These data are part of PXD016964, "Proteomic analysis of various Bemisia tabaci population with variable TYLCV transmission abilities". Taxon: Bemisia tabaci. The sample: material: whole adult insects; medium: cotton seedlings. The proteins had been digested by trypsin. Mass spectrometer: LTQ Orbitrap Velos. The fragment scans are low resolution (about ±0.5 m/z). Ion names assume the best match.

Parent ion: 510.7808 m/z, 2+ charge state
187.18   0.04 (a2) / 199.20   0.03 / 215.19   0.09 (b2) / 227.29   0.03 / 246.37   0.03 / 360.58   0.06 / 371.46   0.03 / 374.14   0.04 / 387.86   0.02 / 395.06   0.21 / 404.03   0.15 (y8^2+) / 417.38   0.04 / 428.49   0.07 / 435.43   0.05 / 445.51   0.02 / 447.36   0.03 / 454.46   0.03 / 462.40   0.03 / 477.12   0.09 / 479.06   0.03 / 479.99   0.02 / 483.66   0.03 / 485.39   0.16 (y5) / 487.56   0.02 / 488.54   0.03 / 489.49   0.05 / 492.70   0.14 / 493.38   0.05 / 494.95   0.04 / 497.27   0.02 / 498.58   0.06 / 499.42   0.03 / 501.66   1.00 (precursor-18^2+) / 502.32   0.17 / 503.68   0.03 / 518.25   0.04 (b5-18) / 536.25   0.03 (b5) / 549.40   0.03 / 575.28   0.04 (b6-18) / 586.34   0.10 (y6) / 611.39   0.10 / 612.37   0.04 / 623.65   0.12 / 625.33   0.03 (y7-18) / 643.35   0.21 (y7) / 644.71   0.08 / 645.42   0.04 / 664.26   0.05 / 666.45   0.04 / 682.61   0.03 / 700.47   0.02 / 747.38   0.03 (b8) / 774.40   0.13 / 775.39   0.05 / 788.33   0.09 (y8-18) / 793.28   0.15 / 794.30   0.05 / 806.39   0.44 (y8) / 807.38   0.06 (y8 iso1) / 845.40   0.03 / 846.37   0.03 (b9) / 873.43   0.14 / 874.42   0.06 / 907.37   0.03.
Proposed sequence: LTYGTGGPVR
Estimated probability: 0.90
Mods: none; Molecular formula: C45H73N13O14; Mass error: +6.9 ppm; Backbone bonds with an ion: 6 of 9; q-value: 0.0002; Organism: Bemisia tabaci; Neutral mass: 1019.547 Da; Order taken from the database: L1-T2, G6-P8